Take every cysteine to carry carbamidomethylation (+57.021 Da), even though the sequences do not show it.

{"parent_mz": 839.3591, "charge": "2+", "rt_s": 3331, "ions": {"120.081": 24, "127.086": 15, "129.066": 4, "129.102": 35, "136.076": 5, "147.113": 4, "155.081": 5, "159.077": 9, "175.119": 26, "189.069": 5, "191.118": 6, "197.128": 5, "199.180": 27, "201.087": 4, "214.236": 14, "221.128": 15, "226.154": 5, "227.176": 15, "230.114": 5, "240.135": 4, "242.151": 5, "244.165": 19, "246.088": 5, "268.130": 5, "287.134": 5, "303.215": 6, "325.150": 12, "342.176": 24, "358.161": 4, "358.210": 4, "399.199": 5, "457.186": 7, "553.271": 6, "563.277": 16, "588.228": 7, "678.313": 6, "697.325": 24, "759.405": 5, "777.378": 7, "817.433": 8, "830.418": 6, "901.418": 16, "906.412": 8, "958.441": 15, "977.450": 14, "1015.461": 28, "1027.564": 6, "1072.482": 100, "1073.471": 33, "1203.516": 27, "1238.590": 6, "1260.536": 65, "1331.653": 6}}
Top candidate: TGAGMGMGGGGFGSSSFGR
Chance of being right: 0.99
Mods: none
Molecular formula: C68H104N22O24S2
Monoisotopic mass: 1676.7035 Da
Error: +0.1 ppm
Share of listed intensity explained: 50%
Cleavages seen: 12 of 18
From protein: Coatomer subunit delta (DPMN_076445, A0A9D3YJ31)
Order not shown by the fragments: T1-G2, G11-F12, G13-S14, S15-G18
Annotated peaks: 1072.482: y12, 1260.536: y14, 1015.461: y11, 1203.516: y13, 175.119: y1, 697.325: y7, 120.081: imm. F, 901.418: y9, 958.441: y10, 159.077: b2, 457.186: b6-H2O, 588.228: b7-H2O, 553.271: y5, 230.114: b3, 287.134: b4, 189.069: int GM, 129.066: int GA

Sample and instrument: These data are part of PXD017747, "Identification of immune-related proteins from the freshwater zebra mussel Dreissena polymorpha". The biological source of the sample is Dreissena polymorpha. Hemolymph centrifuged into hemocytes (Tri-reagent extraction) and plasma (acetone precipitation); short SDS-PAGE migration, single band, trypsin digestion; nanoLC C18 90 min gradient, Q Exactive HF data-dependent Top20, spectral counting. Cleaved with trypsin. Instrument for these spectra: Q Exactive HF.